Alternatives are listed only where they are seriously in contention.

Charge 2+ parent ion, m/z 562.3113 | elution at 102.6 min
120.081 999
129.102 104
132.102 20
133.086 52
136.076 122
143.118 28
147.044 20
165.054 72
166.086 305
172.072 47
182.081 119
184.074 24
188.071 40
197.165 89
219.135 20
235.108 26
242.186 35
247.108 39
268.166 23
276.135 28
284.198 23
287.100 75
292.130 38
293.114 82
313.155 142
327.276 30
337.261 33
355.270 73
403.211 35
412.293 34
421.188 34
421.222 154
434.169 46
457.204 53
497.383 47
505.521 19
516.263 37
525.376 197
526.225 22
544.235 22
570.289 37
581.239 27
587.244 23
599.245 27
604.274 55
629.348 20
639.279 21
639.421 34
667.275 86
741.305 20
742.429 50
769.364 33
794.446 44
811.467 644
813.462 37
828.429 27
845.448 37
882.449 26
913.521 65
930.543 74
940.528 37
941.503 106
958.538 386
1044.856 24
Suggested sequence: KIIGINGDFF (firm, 99%)
Mods: none | Molecular formula: C54H82N12O14 | Precursor error: +0.6 ppm | Share of listed intensity explained: 65% | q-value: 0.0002 | From protein: T-complex protein 1 subunit alpha (TCP1, P17987) | Location: 159-168 | Organism: Homo sapiens | Measured neutral mass: 1122.608 Da | Order taken from the database: K1-I2, G7-D8
Ions assigned: imm. F (120.081), y1 (166.086), internal NG (172.072), b2 (242.186), internal IIG (284.198), internal NGD (287.100), y2 (313.155), a3 (327.276), b3-H2O (337.261), b3 (355.270), b4 (412.293), internal NGDF (434.169), a5 (497.383), b5 (525.376), y5-H2O (581.239), y5 (599.245), b6 (639.421), b8-NH3 (794.446), b8 (811.467), a9 (930.543), b9-H2O (940.528), b9-NH3 (941.503), b9 (958.538)

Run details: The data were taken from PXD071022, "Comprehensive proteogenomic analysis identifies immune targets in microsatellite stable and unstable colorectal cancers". This sample is of Homo sapiens origin. Recorded for this sample: material: primary tumor tissue (colon); clinical group: gastrointestinal stromal tumor; extract: HLA class I peptides (W6/32 immunoprecipitation). The peptides were analyzed without enzymatic digestion. Mass spectrometer: Orbitrap Ascend.